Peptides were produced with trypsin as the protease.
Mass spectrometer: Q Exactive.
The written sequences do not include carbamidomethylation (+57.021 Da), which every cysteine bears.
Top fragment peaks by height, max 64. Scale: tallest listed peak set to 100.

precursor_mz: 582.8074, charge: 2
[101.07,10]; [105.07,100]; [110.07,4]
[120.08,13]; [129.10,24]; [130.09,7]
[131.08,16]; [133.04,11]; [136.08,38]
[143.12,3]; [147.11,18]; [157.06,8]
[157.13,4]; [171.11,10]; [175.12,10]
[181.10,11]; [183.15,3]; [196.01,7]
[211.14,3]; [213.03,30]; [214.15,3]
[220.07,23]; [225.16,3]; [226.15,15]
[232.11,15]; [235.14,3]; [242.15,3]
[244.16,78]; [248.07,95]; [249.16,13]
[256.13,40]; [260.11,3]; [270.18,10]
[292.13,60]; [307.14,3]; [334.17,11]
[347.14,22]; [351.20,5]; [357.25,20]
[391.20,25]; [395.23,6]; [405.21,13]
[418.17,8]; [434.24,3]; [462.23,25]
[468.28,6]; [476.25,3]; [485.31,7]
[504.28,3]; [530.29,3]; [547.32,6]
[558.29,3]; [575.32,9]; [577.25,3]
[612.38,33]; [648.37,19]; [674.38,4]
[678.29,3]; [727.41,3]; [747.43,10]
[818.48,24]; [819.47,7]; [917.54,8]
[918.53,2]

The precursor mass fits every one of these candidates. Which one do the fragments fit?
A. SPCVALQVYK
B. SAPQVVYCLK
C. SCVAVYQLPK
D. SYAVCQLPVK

Option C, SCVAVYQLPK.

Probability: 0.99
Identified fragments: 147.11 is y(1); 244.16 is y(2); 357.25 is y(3); 485.31 is y(4); 648.37 is y(5); 747.43 is y(6); 818.48 is y(7); 917.54 is y(8); 248.07 is b(2); 347.14 is b(3); 418.17 is b(4); 129.10 is y(1)-H2O; 130.09 is y(1)-NH3; 226.15 is y(2)-H2O; 468.28 is y(4)-NH3; 220.07 is a(2); 270.18 is int. VAV; 334.17 is int. AVY; 391.20 is int. VYQ; 405.21 is int. YQL; 462.23 is int. AVYQ; 504.28 is int. VYQL; 101.07 is immonium Q; 133.04 is immonium C(cam); 136.08 is immonium Y